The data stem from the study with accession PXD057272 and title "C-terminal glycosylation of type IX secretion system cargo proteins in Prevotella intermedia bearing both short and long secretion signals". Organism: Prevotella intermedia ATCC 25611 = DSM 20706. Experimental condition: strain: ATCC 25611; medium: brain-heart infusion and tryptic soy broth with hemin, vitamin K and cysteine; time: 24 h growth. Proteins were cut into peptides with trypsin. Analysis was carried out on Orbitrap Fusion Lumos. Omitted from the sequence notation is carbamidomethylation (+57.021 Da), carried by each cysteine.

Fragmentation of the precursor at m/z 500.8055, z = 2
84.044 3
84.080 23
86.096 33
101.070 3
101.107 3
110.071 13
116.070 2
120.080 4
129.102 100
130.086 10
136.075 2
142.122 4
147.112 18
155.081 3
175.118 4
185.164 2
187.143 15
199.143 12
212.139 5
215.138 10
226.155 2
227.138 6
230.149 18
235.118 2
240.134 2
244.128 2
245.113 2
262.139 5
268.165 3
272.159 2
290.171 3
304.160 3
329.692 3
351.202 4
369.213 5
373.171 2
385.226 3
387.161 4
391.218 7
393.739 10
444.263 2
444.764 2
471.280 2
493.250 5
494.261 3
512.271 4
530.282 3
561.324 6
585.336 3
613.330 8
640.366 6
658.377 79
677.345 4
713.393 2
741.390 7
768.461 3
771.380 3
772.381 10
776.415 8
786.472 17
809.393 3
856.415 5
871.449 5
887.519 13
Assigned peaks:
m/z 147.112: y1 +K
m/z 290.171: y2 +E(me)
m/z 391.218: y3 +T
m/z 561.324: y5 +GL
m/z 658.377: y6 +P
m/z 329.692: y6 2+
m/z 786.472: y7 +K
m/z 393.739: y7 2+
m/z 887.519: y8 +T
m/z 444.263: y8 2+
m/z 215.138: b2 +IT
m/z 129.102: y1-H2O
m/z 130.086: y1-NH3
m/z 272.159: y2-H2O
m/z 640.366: y6-H2O
m/z 768.461: y7-H2O
m/z 385.226: y7-NH3 2+
m/z 187.143: a2
m/z 155.081: PG internal
m/z 212.139: TK-H2O internal
m/z 226.155: KP internal
m/z 230.149: TK internal
m/z 245.113: TE(me) internal
m/z 268.165: PGL internal
m/z 369.213: PGLT internal
m/z 512.271: PGLTE(me) internal
m/z 84.080: imm K-NH3
m/z 86.096: imm L/I
m/z 101.107: imm K
m/z 444.764: y8 2+ iso1
Best hit: ITKPGLTE(me)K - 90%
Modified residues: methylation on E8; Calculated monoisotopic mass: 999.5964 Da; Bonds covered: 7 of 8